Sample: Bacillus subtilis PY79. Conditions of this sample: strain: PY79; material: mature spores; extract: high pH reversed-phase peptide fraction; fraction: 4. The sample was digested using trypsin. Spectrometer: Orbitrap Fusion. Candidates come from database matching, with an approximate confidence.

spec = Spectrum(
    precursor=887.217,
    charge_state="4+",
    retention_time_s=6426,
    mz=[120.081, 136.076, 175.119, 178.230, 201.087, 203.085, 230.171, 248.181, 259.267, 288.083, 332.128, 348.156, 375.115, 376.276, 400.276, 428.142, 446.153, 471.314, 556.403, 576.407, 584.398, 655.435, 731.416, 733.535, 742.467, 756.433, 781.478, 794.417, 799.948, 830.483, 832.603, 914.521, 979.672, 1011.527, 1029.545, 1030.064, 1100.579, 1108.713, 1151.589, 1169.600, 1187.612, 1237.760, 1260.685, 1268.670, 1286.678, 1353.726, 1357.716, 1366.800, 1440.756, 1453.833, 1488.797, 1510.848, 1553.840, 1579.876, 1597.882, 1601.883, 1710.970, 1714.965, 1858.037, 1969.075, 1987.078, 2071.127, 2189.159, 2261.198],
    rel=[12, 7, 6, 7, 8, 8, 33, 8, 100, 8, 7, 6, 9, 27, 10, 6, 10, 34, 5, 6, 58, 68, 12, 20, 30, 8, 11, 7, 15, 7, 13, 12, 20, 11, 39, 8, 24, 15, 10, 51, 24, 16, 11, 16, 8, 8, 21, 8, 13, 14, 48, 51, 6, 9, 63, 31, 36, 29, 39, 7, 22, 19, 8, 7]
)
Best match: [TMT6plex]-GIAIASGN[Deamidated]DASVAMAEFISGSEEEFVK[TMT6plex]K[TMT6plex]
Posterior probability: 0.99
Other possibilities: nothing close
Calculated mass: 3544.8580 Da
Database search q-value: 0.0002
Protein: D-alanyl-D-alanine carboxypeptidase DacF (dacF, P38422)
Protein's organism: Bacillus subtilis
Order taken from the database: G1-I2, G7-N8, M14-A15
Peak assignments:
- F immonium, 120.081
- internal AE, 201.087
- internal AM, 203.085
- tag ion, 230.171
- internal GN[Deamidated]D, 288.083
- internal MAE, 332.128
- internal AEF, 348.156
- internal SGN[Deamidated]D, 375.115
- y(1), 376.276
- b(2), 400.276
- b(3), 471.314
- a(4), 556.403
- b(4), 584.398
- b(5), 655.435
- y(2), 733.535
- b(6), 742.467
- b(7)-H2O, 781.478
- y(3), 832.603
- b(8), 914.521
- y(4), 979.672
- b(9)-H2O, 1011.527
- b(9), 1029.545
- b(10), 1100.579
- y(5), 1108.713
- b(11)-H2O, 1169.600
- b(11), 1187.612
- y(6), 1237.760
- b(12)-H2O, 1268.670
- b(12), 1286.678
- b(13), 1357.716
- y(7), 1366.800
- y(8), 1453.833
- y(9), 1510.848
- y(10)-H2O, 1579.876
- y(10), 1597.882
- y(11), 1710.970
- y(12), 1858.037
- y(13)-H2O, 1969.075
- y(13), 1987.078
- y(15), 2189.159